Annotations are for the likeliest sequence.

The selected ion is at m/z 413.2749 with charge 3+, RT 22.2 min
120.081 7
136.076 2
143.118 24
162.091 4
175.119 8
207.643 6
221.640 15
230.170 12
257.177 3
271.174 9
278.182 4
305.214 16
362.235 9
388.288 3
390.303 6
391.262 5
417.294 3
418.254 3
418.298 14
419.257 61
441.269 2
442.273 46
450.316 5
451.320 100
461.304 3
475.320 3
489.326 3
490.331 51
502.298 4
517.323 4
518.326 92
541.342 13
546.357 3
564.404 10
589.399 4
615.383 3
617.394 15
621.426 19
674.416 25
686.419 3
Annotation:
451.320: y1
564.404: y2
621.426: y3
362.235: b1
419.257: b2
518.326: b3
617.394: b4
674.416: b5
391.262: a2
490.331: a3
589.399: a4
305.214: whole tag
Likeliest peptide: (+304.21)-GGVVGIK(+304.21)
Certainty: secure, 99%
PTMs: a TMTpro tag on the N-terminus and a TMTpro tag on K7; Elemental formula: C44[13C]14H102N10[15N]4O14; Matched intensity: 66%; Bonds covered: 6 of 6; Observed mass: 1236.803 Da

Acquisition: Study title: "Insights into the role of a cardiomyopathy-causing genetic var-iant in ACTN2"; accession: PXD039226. This one is from Mus musculus. Sample conditions: strain: C57BL/6J; material: embryonic heart ventricle; time: embryonic day 15.5; multiplexed genotypes: wild type and homozygous Actn2 p.Met228Thr (6 each). Protein digestion was performed with trypsin. For these measurements the instrument was Q Exactive HF.